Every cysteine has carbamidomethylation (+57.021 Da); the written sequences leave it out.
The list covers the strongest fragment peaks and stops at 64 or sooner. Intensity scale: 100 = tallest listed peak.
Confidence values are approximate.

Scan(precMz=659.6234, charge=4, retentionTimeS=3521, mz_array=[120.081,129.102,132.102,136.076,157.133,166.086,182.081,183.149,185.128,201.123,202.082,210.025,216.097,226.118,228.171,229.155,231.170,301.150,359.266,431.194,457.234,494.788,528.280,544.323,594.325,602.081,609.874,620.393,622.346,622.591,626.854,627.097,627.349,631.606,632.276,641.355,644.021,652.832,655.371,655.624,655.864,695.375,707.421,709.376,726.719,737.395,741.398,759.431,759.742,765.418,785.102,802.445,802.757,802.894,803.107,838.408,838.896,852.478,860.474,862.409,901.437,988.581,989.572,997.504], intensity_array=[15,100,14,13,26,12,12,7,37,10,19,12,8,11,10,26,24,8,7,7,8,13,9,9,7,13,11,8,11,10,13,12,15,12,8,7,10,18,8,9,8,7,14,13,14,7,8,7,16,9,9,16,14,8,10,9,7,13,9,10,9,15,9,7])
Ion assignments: [(132.102, "y1"), (157.133, "a2"), (185.128, "b2"), (231.170, "y2"), (359.266, "y3"), (609.874, "y11²⁺"), (620.393, "b6"), (652.832, "b13²⁺"), (655.371, "parent-NH3⁴⁺"), (655.624, "parent-NH3⁴⁺ iso1"), (707.421, "b7"), (709.376, "b14²⁺"), (726.719, "b21³⁺"), (759.742, "b22³⁺"), (802.445, "b23³⁺"), (852.478, "y16²⁺")]
Suggested sequence: IAVKAHSPQGEGEIPLHRGEAVKVL
How sure: 0.99
Intensity explained: 30%; Cleavages seen: 10 of 24; Species: Homo sapiens; Observed mass: 2634.464 Da

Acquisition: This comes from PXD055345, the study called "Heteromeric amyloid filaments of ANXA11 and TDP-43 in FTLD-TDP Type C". Sample: Homo sapiens. Recorded for this sample: material: prefrontal cortex, sarkosyl-insoluble filament extract; clinical group: FTLD-TDP type C; extract: sarkosyl-insoluble, chymotrypsin digest; fraction: 1. Protease for the digest: chymotrypsin. Which instrument and fragmentation? Q Exactive Plus and HCD.